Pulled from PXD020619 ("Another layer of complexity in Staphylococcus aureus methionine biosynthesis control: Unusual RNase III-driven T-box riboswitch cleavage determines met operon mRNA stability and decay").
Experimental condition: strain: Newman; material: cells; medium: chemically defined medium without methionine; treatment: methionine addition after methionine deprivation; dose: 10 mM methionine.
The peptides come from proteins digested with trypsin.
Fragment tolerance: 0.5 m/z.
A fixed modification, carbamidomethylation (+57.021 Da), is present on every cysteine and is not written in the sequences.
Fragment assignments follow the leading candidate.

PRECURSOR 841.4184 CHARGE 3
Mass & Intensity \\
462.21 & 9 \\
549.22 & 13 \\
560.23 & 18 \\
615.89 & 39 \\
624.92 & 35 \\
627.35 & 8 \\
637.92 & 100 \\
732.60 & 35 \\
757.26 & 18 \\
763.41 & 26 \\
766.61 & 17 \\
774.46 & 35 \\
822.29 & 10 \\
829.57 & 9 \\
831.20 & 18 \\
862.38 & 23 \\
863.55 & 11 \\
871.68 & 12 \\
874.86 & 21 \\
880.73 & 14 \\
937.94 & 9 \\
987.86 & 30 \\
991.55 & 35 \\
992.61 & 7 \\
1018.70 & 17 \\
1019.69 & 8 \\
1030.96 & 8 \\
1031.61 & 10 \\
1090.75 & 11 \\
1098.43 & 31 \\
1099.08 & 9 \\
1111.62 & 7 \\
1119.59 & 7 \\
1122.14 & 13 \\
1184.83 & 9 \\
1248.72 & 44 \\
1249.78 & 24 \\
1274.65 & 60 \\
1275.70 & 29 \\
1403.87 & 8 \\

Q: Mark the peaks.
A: 462.21 (y_3 +CFK[+8.0142]), 549.22 (y_4 +S), 763.41 (y_6 +DV), 862.38 (y_7 +V), 991.55 (y_8 +E), 1090.75 (y_9 +V), 1274.65 (y_11 +PS), 637.92 (y_11 2+), 1403.87 (y_12 +E), 874.86 (y_15 2+ +PFT), 1122.14 (y_19 2+), 627.35 (b_5), 774.46 (b_6 +F), 1018.70 (b_8 +PF), 1119.59 (b_9 +T), 560.23 (b_9 2+), 1248.72 (b_10 +E), 624.92 (b_10 2+), 766.61 (b_13 2+ +PSV), 831.20 (b_14 2+ +E), 880.73 (b_15 2+ +V), 937.94 (b_16 2+ +D), 987.86 (b_17 2+ +V), 1030.96 (b_18 2+ +S), 1184.83 (b_20 2+ +CF), 615.89 (b_10-H2O 2+), 871.68 (b_7 or b_15-H2O 2+), 863.55 (y_7 isotope), 992.61 (y_8 isotope), 1019.69 (b_8 isotope), 1249.78 (b_10 isotope), 1275.70 (y_11 isotope)

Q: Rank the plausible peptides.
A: LR[+10.0083]PSYFPFTEPSVEVDVSCFK[+8.0142] (very strong)

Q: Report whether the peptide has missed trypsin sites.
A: None present.

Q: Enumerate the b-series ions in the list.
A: b5, b6, b8, b9, b10, b13, b14, b15, b16, b17, b18 and b20.

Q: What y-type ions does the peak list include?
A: y3, y4, y6, y7, y8, y9, y11, y12, y15 and y19.